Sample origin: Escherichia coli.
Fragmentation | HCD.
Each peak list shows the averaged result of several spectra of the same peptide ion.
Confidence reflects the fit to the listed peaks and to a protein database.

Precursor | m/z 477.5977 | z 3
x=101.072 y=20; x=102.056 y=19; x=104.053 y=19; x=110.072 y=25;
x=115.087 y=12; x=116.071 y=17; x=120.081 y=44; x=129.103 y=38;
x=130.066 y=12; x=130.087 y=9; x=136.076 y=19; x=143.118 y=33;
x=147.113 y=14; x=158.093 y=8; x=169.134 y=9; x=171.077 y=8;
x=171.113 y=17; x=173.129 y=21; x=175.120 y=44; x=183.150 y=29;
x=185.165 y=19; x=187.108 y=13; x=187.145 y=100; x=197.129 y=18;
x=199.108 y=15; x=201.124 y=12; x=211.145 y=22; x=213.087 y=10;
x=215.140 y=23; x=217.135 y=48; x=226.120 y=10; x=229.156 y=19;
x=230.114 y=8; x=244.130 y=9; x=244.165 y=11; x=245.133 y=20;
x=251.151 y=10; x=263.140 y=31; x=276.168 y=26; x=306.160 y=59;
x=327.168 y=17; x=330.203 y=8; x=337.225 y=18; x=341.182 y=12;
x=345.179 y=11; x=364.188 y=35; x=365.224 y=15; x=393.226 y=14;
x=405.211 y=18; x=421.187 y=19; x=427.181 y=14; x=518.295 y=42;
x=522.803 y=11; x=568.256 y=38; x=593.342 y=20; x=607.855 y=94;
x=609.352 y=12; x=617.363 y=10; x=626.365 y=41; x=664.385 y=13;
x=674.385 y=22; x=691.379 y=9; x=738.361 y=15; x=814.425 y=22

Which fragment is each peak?
175.120 (y1+ +R), 276.168 (y2+ +T), 405.211 (y3+ +E), 518.295 (y4+ +L), 617.363 (y5+ +V), 674.385 (y6+ +G), 626.365 (b5+), 814.425 (b7+ +MG), 158.093 (y1-NH3+), 102.056 (immonium E), 104.053 (immonium M)

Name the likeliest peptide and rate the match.
LRELNMGVLETR - firm, 99%